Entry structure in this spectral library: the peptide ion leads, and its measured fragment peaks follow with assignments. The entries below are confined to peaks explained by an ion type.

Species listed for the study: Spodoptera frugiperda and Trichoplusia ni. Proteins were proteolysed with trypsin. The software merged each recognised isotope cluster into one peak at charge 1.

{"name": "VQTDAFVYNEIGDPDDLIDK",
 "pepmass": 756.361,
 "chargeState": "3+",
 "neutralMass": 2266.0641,
 "masses": [120.081, 129.103, 136.076, 147.113, 228.134, 244.094, 262.141, 278.114, 288.120, 328.114, 375.225, 407.156, 408.214, 441.200, 603.342, 644.303, 662.317, 718.353, 761.384, 815.418, 930.451, 987.461, 1100.547, 1167.523],
 "heights": [6, 5, 37, 7, 17, 8, 11, 9, 8, 19, 16, 10, 5, 7, 6, 6, 19, 6, 9, 100, 9, 97, 25, 7],
 "ann": ["imm. F", "y1-H2O", "imm. Y", "y1", "b2", "internal NE", "y2", "internal YN", "internal TDA", "internal DPD", "y3", "internal YNE", "y7(2+)", "internal PDDL", "y5", "b6-H2O", "b6", "y6", "b7", "y7", "y8", "y9", "y10", "b10"]}
ID confidence: 99%

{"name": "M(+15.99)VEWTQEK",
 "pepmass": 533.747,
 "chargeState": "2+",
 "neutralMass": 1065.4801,
 "masses": [129.103, 130.087, 147.113, 159.091, 183.112, 219.117, 230.114, 247.112, 258.110, 258.145, 276.156, 312.155, 376.155, 386.206, 387.188, 398.185, 404.214, 416.191, 487.248, 505.263, 545.235, 673.326, 691.343, 802.373, 820.385, 919.451],
 "heights": [9, 5, 15, 4, 5, 75, 3, 21, 3, 6, 11, 5, 16, 6, 10, 1, 8, 3, 2, 31, 4, 3, 45, 23, 100, 18],
 "ann": ["y1-H2O", "y1-NH3", "y1", "imm. W", "b2-CH4SO", "a2", "internal TQ", "b2", "internal QE", "y2-H2O", "y2", "b3-CH4SO", "b3", "y3-H2O", "y3-NH3", "internal WTQ-H2O", "y3", "internal WTQ", "y4-H2O", "y4", "internal EWTQ", "y5-H2O", "y5", "y6-H2O", "y6", "y7"]}
ID confidence: 99%

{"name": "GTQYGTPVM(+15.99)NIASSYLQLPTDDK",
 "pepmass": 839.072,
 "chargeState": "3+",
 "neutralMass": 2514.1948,
 "masses": [129.102, 136.076, 141.066, 147.113, 262.141, 269.125, 287.135, 344.164, 429.162, 433.177, 557.256, 571.288, 575.269, 590.259, 608.260, 670.339, 688.353, 798.405, 799.381, 816.418, 929.490, 1092.556, 1266.622, 1337.658],
 "heights": [4, 19, 6, 5, 6, 15, 7, 7, 6, 4, 5, 7, 100, 7, 5, 5, 37, 5, 14, 6, 23, 5, 29, 45],
 "ann": ["y1-H2O", "imm. Y", "b2-H2O", "y1", "y2", "b3-H2O", "b3", "internal PVM(+15.99)", "internal PTDD", "b4-NH3", "y5-H2O", "internal PVM(+15.99)NI", "y5", "b6-H2O", "b6", "y6-H2O", "y6", "y7-H2O", "y7-NH3", "y7", "y8", "y9", "y11", "y12"]}
ID confidence: 99%

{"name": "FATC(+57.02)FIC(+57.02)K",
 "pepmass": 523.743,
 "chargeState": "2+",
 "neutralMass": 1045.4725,
 "masses": [120.081, 129.103, 147.113, 191.118, 219.114, 307.144, 409.153, 420.226, 441.209, 567.300, 727.321, 828.371, 899.412],
 "heights": [100, 24, 22, 56, 30, 58, 18, 17, 16, 27, 16, 79, 28],
 "ann": ["imm. F", "y1-H2O", "y1", "a2", "b2", "y2", "internal TC(+57.02)F", "y3", "y7-H2O(2+)", "y4", "y5", "y6", "y7"]}
ID confidence: 99%